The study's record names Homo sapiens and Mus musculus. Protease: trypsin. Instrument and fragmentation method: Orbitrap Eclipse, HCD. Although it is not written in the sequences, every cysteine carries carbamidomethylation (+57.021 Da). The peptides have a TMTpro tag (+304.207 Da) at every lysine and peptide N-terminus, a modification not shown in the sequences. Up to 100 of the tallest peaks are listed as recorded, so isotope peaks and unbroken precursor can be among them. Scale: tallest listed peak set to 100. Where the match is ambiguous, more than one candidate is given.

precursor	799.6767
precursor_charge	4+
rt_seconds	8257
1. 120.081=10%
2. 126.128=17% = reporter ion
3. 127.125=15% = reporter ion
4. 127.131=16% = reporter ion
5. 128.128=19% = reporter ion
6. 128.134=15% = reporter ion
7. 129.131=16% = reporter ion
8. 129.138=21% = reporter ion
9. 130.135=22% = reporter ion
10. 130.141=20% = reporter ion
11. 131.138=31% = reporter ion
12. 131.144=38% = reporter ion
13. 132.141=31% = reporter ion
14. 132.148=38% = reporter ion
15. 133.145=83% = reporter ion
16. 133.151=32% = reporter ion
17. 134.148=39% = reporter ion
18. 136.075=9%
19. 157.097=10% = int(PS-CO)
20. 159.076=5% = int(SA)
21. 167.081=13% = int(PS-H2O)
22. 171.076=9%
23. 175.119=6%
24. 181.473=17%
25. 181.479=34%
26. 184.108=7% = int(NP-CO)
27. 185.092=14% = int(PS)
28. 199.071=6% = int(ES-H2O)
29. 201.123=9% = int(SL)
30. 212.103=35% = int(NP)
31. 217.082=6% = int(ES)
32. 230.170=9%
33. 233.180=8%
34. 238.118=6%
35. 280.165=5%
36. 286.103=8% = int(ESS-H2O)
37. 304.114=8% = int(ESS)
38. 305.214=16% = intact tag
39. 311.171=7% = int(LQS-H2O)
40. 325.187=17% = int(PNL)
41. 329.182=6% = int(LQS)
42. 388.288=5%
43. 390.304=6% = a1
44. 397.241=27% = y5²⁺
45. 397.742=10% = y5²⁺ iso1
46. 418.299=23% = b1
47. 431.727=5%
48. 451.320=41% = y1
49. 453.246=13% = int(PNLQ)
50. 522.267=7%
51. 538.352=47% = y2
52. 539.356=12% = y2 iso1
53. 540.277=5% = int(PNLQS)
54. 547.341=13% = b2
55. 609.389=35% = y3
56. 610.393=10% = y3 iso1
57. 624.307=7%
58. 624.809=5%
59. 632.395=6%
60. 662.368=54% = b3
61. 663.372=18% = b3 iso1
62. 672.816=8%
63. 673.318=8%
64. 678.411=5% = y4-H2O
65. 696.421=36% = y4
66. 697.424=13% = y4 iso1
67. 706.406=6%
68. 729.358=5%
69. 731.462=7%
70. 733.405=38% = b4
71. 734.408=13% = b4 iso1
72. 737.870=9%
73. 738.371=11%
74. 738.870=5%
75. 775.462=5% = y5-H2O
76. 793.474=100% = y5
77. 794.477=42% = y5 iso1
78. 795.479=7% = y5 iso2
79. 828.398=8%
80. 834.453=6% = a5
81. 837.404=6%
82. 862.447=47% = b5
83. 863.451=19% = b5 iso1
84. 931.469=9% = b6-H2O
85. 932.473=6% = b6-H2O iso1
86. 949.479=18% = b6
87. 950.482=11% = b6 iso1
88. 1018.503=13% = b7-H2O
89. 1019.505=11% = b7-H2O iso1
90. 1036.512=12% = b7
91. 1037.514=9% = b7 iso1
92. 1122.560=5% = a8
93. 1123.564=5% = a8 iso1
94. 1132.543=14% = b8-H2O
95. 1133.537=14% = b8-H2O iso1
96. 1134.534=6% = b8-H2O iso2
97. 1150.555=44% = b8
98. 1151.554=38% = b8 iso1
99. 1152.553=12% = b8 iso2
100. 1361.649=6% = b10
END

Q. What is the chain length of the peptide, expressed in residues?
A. It has 25 residues.

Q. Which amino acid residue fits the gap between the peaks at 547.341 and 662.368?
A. Peak-to-peak difference 115.027; matches aspartate (D), residue mass 115.027.

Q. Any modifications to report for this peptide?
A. No, there is none to report.

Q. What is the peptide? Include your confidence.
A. LEDAESSNPNLQSLLSTDALPSASK
Assignment confidence: 99%
Not ruled out: none

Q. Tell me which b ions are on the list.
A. b1, b2, b3, b4, b5, b6, b7, b8 and b10.

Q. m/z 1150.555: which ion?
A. m/z 1150.555 is due to b8, that is, the first 8 residues (LEDAESSN), charge 1+.

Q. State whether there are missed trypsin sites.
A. No missed cleavages.